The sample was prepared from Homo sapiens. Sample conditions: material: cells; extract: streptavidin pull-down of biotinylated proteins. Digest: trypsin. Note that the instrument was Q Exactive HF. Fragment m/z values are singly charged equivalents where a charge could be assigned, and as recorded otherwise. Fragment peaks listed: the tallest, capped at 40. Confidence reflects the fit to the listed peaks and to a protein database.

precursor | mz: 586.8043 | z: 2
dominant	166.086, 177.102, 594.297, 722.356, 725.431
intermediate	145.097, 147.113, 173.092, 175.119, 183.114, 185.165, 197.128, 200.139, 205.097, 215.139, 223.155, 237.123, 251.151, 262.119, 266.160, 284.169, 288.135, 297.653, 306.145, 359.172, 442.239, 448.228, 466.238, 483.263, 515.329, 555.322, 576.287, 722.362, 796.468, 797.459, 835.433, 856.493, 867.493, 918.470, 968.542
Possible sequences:
1. HLNTQQLTAF | 0.99
PTMs: none
Molecular formula: C52H81N15O16
Calculated monoisotopic mass: 1171.5986 Da
Precursor mass error: -3.9 ppm
Bond coverage: 7 of 9
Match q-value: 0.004
From protein: Exosome complex component 10 (EXOSC10, Q01780)
Protein positions: 501-510
Precursor neutral mass: 1171.594 Da
Residues whose order the peaks leave open: H1-L2, N3-T4
Peak annotations:
- y1, 166.086
- a2, 223.155
- y2, 237.123
- b2, 251.151
- b5^2, 297.653
- b4-H2O, 448.228
- b4, 466.238
- b5-H2O, 576.287
- b5, 594.297
- b6, 722.356
- b7, 835.433
- b8-H2O, 918.470